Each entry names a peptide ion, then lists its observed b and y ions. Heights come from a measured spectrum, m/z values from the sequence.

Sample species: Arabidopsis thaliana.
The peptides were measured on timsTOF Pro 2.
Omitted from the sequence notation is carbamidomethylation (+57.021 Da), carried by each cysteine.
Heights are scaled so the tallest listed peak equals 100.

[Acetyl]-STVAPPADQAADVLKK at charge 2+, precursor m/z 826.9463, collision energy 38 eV
330.166	91	b3
401.203	100	b4
487.360	72	y4
744.461	92	y7
1155.637	32	y11
1252.690	66	y12
1323.727	41	y13

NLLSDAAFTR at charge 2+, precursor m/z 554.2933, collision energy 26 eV
341.218	54	b3
565.309	36	y5
680.336	45	y6
767.368	100	y7
880.452	56	y8
993.536	46	y9

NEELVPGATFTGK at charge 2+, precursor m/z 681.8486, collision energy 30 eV
244.093	23	b2
373.135	28	b3
452.250	23	y4
486.219	25	b4
553.298	21	y5
585.288	13	b5
681.357	19	y7
778.409	100	y8
877.478	28	y9
990.562	23	y10
1119.604	21	y11

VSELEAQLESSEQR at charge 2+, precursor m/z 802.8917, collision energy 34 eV
519.252	44	y4
558.277	46	b5
606.284	56	y5
735.327	100	y6
848.411	94	y7
976.469	85	y8
1047.506	60	y9

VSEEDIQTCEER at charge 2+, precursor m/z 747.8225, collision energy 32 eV
560.220	64	b5
593.235	100	y4
673.304	25	b6
694.282	83	y5
801.362	84	b7
822.341	92	y6
935.425	75	y7
1179.495	51	y9
1395.569	16	y11

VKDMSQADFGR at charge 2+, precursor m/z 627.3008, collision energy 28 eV
343.198	41	b3
379.209	86	y3
494.236	49	y4
561.270	61	b5
565.273	45	y5
689.329	59	b6
693.331	38	y6
780.363	73	y7
911.404	38	y8
1026.431	100	y9

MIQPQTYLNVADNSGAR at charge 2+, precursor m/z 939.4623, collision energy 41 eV
245.132	73	b2
373.190	97	b3
504.252	45	y5
598.302	100	b5
690.317	56	y7
699.349	54	b6
789.385	48	y8
862.413	35	b7
903.428	34	y9
975.497	33	b8
1016.512	47	y10
1179.575	37	y11
1188.608	41	b10
1505.734	39	y14

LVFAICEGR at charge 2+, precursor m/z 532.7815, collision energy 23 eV
431.265	29	b4
521.214	36	y4
634.298	37	y5
705.335	34	y6
852.403	100	y7
951.472	34	y8

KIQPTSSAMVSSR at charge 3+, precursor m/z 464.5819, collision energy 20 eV
290.150	100	y5++
349.183	44	y3
370.245	33	b3
448.251	74	y4
579.292	75	y5
609.313	66	b12++
650.329	62	y6
655.377	43	b6
742.409	44	b7
813.446	46	b8
824.393	26	y8
944.487	34	b9

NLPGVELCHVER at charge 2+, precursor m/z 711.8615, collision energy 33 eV
304.162	100	y2
481.277	51	b5
540.289	60	y4
700.320	31	y5
813.404	66	y6
942.446	23	y7
1098.536	55	y9
1195.589	43	y10

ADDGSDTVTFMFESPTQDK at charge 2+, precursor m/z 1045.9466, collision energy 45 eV
262.140	44	y2
302.098	39	b3
359.120	19	b4
390.198	3	y3
446.152	20	b5
491.246	25	y4
561.179	46	b6
588.299	100	y5
662.226	34	b7
675.331	29	y6
761.295	94	b8
804.373	56	y7
862.342	35	b9
951.442	82	y8
1009.411	34	b10
1082.482	58	y9
1140.451	24	b11
1229.551	65	y10
1287.520	15	b12
1330.598	57	y11
1416.562	30	b13
1429.667	29	y12
1503.594	8	b14
1530.714	8	y13
1645.741	15	y14

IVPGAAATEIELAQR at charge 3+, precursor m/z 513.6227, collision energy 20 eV
303.178	76	y2
374.215	7	y3
438.271	65	b5
487.299	39	y4
509.308	11	b6
615.328	56	y12++
616.341	58	y5
663.854	63	y13++
681.393	25	b8
729.425	32	y6
858.468	45	y7
959.516	100	y8
1101.590	72	y10
1229.648	23	y12

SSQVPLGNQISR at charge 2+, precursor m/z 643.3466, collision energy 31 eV
303.130	35	b3
402.198	68	b4
617.337	33	y5
674.358	37	y6
787.442	87	y7
884.495	100	y8
911.458	48	b9
983.563	32	y9